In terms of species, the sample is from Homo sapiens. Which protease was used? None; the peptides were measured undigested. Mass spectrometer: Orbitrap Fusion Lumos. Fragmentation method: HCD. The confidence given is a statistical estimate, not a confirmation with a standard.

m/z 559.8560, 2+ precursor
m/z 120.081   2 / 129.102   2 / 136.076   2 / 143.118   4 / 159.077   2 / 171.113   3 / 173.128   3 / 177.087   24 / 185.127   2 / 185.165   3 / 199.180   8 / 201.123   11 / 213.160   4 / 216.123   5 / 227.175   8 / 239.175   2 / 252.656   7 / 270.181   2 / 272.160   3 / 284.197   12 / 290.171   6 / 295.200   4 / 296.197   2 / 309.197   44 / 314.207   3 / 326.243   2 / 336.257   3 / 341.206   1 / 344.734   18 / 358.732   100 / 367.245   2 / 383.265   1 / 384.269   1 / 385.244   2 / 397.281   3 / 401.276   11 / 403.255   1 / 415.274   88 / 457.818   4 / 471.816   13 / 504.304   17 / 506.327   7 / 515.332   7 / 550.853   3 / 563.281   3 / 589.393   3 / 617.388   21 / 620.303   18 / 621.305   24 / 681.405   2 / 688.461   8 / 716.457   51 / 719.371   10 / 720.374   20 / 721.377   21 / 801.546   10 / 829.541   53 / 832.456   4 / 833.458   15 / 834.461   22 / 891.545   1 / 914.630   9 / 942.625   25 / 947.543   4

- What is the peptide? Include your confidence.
  RPLHLVLLSA
Confidence: secure

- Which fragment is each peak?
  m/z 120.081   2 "?" / 129.102   2 "?" / 136.076   2 "?" / 143.118   4 "?" / 159.077   2 "y2-H2O+" / 171.113   3 "?" / 173.128   3 "internal-LS-CO" / 177.087   24 "y2+" / 185.127   2 "?" / 185.165   3 "internal-LV-CO" / 199.180   8 "internal-LL-CO" / 201.123   11 "internal-LS" / 213.160   4 "internal-LV" / 216.123   5 "?" / 227.175   8 "internal-LL" / 239.175   2 "?" / 252.656   7 "?" / 270.181   2 "?" / 272.160   3 "y3-H2O+" / 284.197   12 "?" / 290.171   6 "y3+" / 295.200   4 "?" / 296.197   2 "internal-LLS-H2O" / 309.197   44 "b5++" / 314.207   3 "internal-LLS" / 326.243   2 "internal-LVL" / 336.257   3 "?" / 341.206   1 "?" / 344.734   18 "?" / 358.732   100 "b6++" / 367.245   2 "b3+" / 383.265   1 "?" / 384.269   1 "?" / 385.244   2 "y4-H2O+" / 397.281   3 "?" / 401.276   11 "?" / 403.255   1 "y4+" / 415.274   88 "b7++" / 457.818   4 "?" / 471.816   13 "b8++" / 504.304   17 "b4+" / 506.327   7 "b9-H2O++" / 515.332   7 "b9++" / 550.853   3 "precursor-H2O++" / 563.281   3 "?" / 589.393   3 "a5+" / 617.388   21 "b5+" / 620.303   18 "?" / 621.305   24 "?" / 681.405   2 "?" / 688.461   8 "a6+" / 716.457   51 "b6+" / 719.371   10 "?" / 720.374   20 "?" / 721.377   21 "?" / 801.546   10 "a7+" / 829.541   53 "b7+" / 832.456   4 "?" / 833.458   15 "?" / 834.461   22 "?" / 891.545   1 "?" / 914.630   9 "a8+" / 942.625   25 "b8+" / 947.543   4 "?"

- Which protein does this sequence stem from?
  Coagulation factor X (F10, P00742), residues 3 to 12.

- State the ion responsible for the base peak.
  m/z 358.732 is b6++: the first 6 residues (RPLHLV), charge 2+.

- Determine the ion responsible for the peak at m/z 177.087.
  The ion observed at m/z 177.087 is y2+. It represents the last 2 residues (SA), charge 1+.